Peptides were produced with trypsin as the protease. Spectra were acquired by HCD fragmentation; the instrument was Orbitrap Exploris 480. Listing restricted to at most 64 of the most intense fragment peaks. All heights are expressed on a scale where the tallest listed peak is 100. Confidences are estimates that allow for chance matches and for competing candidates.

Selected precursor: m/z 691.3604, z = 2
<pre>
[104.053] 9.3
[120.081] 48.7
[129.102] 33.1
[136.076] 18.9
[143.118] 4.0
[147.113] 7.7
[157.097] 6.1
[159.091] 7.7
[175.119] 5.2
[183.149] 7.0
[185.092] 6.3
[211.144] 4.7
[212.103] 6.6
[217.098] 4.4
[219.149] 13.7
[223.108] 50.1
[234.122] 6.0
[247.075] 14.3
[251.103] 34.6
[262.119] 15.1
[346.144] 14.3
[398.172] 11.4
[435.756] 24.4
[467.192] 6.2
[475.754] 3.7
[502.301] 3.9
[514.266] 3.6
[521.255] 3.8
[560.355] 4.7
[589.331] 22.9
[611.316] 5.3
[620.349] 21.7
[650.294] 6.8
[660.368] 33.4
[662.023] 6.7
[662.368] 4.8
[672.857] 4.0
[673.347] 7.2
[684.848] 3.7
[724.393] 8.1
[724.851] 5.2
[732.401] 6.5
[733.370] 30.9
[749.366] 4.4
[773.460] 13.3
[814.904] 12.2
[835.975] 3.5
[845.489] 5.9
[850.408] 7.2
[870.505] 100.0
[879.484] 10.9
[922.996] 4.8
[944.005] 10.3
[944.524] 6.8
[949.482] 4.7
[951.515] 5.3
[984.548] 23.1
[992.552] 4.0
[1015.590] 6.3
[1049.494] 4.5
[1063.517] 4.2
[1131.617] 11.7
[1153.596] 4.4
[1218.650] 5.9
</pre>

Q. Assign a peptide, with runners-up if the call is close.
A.
  SYFNPIASQNIK - near certain, 99%

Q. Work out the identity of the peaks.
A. 120.081 -> imm F, 129.102 -> y1-H2O, 136.076 -> imm Y, 147.113 -> y1, 183.149 -> internal PI-CO, 211.144 -> internal PI, 212.103 -> internal NP, 223.108 -> a2, 234.122 -> internal FN-CO, 251.103 -> b2, 262.119 -> internal FN, 398.172 -> b3, 435.756 -> y8^2+, 502.301 -> y4, 589.331 -> y5, 611.316 -> internal PIASQN, 660.368 -> y6, 870.505 -> y8, 984.548 -> y9, 1131.617 -> y10

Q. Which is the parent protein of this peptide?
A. DNA replication and repair protein RecF (recF, F0RH58, Cellulophaga lytica), residues 51 to 62.